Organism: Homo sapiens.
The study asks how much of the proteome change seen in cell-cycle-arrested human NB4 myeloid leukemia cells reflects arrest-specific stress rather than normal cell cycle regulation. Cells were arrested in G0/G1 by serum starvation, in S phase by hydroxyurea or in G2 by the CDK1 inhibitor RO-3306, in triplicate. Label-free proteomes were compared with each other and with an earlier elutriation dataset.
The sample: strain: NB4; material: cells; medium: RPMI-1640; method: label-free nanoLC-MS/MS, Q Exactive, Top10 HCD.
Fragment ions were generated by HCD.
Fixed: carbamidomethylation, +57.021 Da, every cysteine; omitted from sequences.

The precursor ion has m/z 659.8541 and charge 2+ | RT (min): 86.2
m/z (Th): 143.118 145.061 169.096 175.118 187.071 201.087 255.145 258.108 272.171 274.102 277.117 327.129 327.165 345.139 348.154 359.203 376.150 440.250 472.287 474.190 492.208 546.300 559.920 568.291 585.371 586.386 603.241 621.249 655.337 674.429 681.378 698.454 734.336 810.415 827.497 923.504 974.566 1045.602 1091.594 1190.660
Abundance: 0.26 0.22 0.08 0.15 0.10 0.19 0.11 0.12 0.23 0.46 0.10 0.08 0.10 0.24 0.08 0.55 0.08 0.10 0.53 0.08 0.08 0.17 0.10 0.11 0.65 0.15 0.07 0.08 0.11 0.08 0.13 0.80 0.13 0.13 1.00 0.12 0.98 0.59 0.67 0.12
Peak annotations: 175.12 is y1, 272.17 is y2, 359.20 is y3, 472.29 is y4, 585.37 is y5, 698.45 is y6, 827.50 is y7, 974.57 is y8, 1045.60 is y9, 145.06 is b2, 274.10 is b3, 345.14 is b4, 492.21 is b5, 621.25 is b6, 734.34 is b7, 255.15 is y2-NH3, 327.13 is b4-H2O, 603.24 is b6-H2O, 187.07 is internal GQ[+0.9840], 201.09 is internal Q[+0.9840]A, 258.11 is internal GQ[+0.9840]A, 277.12 is internal FE, 348.15 is internal Q[+0.9840]AF
Candidate sequences:
- SGQ[+0.9840]AFELILSPR (confidence 99%)
Modifications: deamidation on Q3 | Chemical formula: C59H95N15O19 | Intensity explained: 74% | Species: Homo sapiens | Neutral mass: 1317.694 Da